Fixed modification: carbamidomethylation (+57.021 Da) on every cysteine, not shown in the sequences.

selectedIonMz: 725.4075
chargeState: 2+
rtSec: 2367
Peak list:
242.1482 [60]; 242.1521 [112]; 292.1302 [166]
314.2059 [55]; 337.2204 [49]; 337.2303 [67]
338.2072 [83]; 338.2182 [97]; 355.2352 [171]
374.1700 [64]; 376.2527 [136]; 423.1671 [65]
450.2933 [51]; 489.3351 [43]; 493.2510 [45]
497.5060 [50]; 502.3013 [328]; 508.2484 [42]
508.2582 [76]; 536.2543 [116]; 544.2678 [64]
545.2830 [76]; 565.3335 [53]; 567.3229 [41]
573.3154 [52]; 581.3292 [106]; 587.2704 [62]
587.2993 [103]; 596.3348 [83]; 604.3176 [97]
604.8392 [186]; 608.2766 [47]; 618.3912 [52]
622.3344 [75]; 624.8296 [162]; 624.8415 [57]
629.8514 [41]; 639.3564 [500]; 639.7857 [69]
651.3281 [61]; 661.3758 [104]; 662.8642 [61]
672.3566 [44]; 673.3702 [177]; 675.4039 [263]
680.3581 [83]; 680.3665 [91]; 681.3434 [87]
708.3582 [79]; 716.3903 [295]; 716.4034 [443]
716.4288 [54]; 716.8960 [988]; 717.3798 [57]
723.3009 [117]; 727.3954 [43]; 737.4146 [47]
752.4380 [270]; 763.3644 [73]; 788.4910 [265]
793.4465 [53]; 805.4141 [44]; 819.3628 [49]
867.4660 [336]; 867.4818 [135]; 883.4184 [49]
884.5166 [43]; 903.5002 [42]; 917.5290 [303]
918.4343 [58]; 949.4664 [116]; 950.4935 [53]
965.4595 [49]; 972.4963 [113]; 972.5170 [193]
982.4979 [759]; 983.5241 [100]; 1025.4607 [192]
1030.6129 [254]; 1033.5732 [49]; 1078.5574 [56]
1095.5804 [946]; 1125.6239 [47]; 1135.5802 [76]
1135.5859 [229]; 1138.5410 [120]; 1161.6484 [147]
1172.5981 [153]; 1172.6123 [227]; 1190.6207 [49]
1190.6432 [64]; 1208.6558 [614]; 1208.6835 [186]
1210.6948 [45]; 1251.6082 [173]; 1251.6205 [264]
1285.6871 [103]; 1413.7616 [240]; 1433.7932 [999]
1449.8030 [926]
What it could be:
1) QILLDDLHNQLK [99%]
Precursor mass error: +1.2 ppm
Backbone bonds with an ion: 9 of 11
Measured neutral mass: 1448.800 Da
Fragment assignments: 242.15 (b2) | 337.22 (b3-H2O) | 338.21 (b3-NH3) | 355.24 (b3) | 493.25 (LHNQ internal) | 502.30 (y4) | 565.33 (b5-H2O) | 587.30 (b10-NH3²⁺) | 604.84 (y10²⁺) | 622.33 (y5-NH3) | 639.36 (y5) | 661.38 (y11²⁺) | 680.36 (b6-H2O) | 681.34 (b6-NH3) | 716.40 (precursor-H2O²⁺) | 716.90 (precursor-NH3²⁺) | 752.44 (y6) | 793.45 (b7-H2O) | 867.47 (y7) | 965.46 (y8-NH3) | 982.50 (y8) | 1078.56 (y9-NH3) | 1095.58 (y9) | 1172.61 (b10-H2O) | 1190.62 (b10) | 1190.64 (y10-H2O) | 1208.66 (y10) | 1285.69 (b11-H2O) | 1449.80 (precursor)

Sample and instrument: The sample was prepared from Chryseobacterium nematophagum. Recorded for this sample: material: culture supernatant (secreted proteins); time: overnight culture; extract: TCA precipitation. Proteins were proteolysed with trypsin. The instrument in this experiment was timsTOF HT.